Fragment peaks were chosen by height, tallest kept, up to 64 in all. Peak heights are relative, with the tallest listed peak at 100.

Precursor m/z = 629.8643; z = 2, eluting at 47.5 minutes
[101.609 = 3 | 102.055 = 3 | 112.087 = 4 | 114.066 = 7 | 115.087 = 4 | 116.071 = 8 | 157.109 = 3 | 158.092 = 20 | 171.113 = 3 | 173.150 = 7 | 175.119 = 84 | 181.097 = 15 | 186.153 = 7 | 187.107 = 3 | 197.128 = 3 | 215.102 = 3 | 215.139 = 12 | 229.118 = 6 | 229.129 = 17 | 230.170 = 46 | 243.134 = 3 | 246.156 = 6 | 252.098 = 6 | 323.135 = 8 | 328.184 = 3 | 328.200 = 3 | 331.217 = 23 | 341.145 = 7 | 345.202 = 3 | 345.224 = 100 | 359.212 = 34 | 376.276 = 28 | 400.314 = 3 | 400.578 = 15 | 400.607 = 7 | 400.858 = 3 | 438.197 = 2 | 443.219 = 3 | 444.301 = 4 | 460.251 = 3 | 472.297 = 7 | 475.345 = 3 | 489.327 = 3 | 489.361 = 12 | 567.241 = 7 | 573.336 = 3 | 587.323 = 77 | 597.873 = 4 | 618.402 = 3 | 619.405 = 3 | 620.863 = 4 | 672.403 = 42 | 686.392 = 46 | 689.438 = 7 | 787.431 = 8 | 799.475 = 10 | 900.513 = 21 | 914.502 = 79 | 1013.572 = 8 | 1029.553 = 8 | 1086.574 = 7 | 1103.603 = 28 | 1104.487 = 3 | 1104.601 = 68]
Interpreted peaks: y1 175.12, y2 246.16, y3 345.22, y4 460.25, y5 573.34, y6 672.40, y7 787.43, y8 900.51, b1 359.21, b2 472.30, b3 587.32, b4 686.39, b5 799.48, b6 914.50, b7 1013.57, y1-H2O 157.11, y1-NH3 158.09, y2-NH3 229.13, y3-NH3 328.20, a1 331.22, a2 444.30, p-H2O++ 620.86, internal-VA 171.11, internal-DV-CO 187.11, internal-DV 215.10, internal-ID 229.12, internal-IDV 328.18, immonium E 102.06, immonium R-NH3 112.09, tag ion 230.17
Peptide: [+229.1629]-EIDVIDVAR
Match probability: 0.99
Close rivals: -
Modifications: a TMT 6/10/11-plex tag on the N-terminus; Elemental formula: C52[13C]4H96N13[15N]O18; Calculated mass: 1257.7132 Da; Matched intensity: 69%; Observed mass: 1257.714 Da

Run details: Source species: Rattus norvegicus. Proteins were digested with trypsin. Note that the data were acquired on Q Exactive with HCD fragmentation.